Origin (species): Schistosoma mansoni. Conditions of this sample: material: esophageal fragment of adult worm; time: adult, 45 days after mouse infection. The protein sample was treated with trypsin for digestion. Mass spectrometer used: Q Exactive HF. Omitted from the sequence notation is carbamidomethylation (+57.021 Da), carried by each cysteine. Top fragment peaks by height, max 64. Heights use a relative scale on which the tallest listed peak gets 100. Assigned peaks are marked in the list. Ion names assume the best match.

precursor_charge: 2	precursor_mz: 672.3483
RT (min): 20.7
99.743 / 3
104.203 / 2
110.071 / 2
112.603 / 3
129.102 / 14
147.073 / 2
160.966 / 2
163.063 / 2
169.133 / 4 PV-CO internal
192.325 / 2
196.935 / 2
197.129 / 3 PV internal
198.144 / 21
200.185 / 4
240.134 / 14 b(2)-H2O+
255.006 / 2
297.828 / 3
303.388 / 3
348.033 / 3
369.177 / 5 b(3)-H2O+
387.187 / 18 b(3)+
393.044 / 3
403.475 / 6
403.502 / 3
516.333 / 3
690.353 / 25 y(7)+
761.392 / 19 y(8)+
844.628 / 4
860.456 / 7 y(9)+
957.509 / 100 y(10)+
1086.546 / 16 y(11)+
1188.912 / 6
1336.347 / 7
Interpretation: EKEPVAGSTNVGR
Certainty: 90%
Could also be: -
Chemical formula: C55H94N18O21; Theoretical neutral mass: 1342.6841 Da; Error: -1.5 ppm; Share of listed intensity explained: 67%; Bonds covered: 5 of 12; Protein match: Spectrin alpha chain (A0A5K4F8H0); Location: 804-816; Organism: Schistosoma mansoni; Precursor neutral mass: 1342.682 Da